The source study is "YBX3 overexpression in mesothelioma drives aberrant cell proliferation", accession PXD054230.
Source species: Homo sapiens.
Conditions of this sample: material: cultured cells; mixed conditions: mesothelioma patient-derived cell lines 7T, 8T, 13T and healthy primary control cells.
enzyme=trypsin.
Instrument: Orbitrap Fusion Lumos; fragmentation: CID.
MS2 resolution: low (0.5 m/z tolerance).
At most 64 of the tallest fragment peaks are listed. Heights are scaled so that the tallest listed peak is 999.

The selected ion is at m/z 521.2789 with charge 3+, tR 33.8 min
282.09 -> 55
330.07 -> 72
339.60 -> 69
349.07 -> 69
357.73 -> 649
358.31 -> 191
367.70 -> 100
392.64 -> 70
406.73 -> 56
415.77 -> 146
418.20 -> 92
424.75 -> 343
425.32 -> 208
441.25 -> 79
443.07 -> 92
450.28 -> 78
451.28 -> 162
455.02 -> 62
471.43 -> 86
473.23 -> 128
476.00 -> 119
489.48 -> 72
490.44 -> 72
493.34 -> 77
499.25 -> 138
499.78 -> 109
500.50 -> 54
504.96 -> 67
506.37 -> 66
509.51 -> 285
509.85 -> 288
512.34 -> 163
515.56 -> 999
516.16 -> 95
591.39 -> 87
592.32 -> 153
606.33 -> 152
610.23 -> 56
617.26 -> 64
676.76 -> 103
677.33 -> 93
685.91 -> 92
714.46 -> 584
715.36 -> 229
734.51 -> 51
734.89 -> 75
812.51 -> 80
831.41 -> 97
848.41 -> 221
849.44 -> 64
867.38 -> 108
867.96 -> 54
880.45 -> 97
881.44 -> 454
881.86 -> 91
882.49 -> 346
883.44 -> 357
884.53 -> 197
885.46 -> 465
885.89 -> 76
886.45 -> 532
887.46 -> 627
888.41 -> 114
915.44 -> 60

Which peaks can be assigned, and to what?
617.26	y6
714.46	y7
357.73	y7(2+)
885.46	y9
606.33	b3
677.33	b4
734.51	b5
848.41	b6
424.75	b6(2+)
473.23	b7(2+)
415.77	b6-H2O(2+)
515.56	parent-H2O(3+)
715.36	y7+i
849.44	b6+i

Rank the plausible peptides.
[+304.2071]-EATAGNPGGQTVR - 0.99

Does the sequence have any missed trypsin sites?
None.

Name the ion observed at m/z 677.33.
That's b4 at m/z 677.33, in other words the first 4 residues (EATA), charge 1+.

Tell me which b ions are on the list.
b3, b4, b5, b6 and b7.